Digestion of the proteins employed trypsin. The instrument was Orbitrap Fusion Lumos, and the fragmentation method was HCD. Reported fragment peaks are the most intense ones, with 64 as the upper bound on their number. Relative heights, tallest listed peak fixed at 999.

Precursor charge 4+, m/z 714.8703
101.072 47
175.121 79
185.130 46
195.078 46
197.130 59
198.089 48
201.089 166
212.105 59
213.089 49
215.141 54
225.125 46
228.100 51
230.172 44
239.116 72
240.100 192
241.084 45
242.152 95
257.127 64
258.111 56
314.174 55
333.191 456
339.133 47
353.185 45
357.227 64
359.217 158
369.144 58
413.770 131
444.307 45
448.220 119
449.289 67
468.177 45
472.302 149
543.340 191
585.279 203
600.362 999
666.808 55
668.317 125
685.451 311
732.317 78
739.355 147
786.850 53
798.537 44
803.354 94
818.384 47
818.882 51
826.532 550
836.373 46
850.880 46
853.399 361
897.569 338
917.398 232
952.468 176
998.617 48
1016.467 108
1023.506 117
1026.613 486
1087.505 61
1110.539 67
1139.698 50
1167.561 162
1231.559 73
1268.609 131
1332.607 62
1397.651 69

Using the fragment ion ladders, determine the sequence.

The precursor is at m/z 714.8703, its charge is 4+, and its neutral mass is 2855.452 Da.

y series read C-terminus first; origin at water plus a proton (19.018):
y1 175.121: +156.103 = R
y3 333.191: +158.070 = a gap consistent with A + S, or G + T
y4 448.220: +115.029 = D
y5 585.279: +137.059 = H
y6 732.317: +147.038 = M(+15.99)
y7 803.354: +71.037 = A
y8 917.398: +114.044 = N
y9 1016.467: +99.069 = V
y10 1087.505: +71.038 = A
y12 1231.559: +144.054 = a gap consistent with G + S
y13 1332.607: +101.048 = T
From the last y ion up to MH+: 1523.85 = a stretch of undetermined residues

b ions read from the N-terminal end; the starting point is a proton (1.007):
b1 359.217: +358.210 = E with the terminal +229.16
b2 472.302: +113.085 = L/I
b3 543.340: +71.038 = A
b4 600.362: +57.022 = G
b6 826.532: +226.170 = a gap consistent with L/I + L/I
b7 897.569: +71.037 = A
b8 1026.613: +129.044 = E
b9 1139.698: +113.085 = L/I

Across the two ladders, b 1139.698 to the complement of y 1332.607: 385.16 = a stretch of undetermined residues

Result: [+229.1629]-ELAG<226.170>AEL<385.16>T<144.054>AVNAM[+15.9949]HD<158.070>R, incomplete where a mass is shown. Read L as L or I.

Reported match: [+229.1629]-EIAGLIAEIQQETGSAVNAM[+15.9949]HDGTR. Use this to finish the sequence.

226.170 = LI (calculated 226.168)
385.16 = QQE (calculated 385.160)
144.054 = GS (calculated 144.053)
158.070 = GT (calculated 158.069)
Whole peptide: calculated 2855.429 Da, measured 2855.452.

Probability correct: 0.99
Labelled peaks: 101.072 (Imm-Q) | 175.121 (y1) | 185.130 (internal IA) | 201.089 (internal AE) | 230.172 (intact tag) | 240.100 (internal QE-H2O) | 242.152 (internal IQ) | 257.127 (internal QQ) | 258.111 (internal QE) | 314.174 (internal IAE) | 333.191 (y3) | 359.217 (b1) | 444.307 (a2) | 448.220 (y4) | 472.302 (b2) | 543.340 (b3) | 585.279 (y5) | 600.362 (b4) | 666.808 (y13^2) | 668.317 (y6-CH4SO) | 732.317 (y6) | 739.355 (y7-CH4SO) | 786.850 (y15-NH3^2) | 798.537 (a6) | 803.354 (y7) | 826.532 (b6) | 850.880 (y16-NH3^2) | 853.399 (y8-CH4SO) | 897.569 (b7) | 917.398 (y8) | 952.468 (y9-CH4SO) | 998.617 (a8) | 1016.467 (y9) | 1023.506 (y10-CH4SO) | 1026.613 (b8) | 1087.505 (y10) | 1110.539 (y11-CH4SO) | 1139.698 (b9) | 1167.561 (y12-CH4SO) | 1231.559 (y12) | 1268.609 (y13-CH4SO) | 1332.607 (y13) | 1397.651 (y14-CH4SO)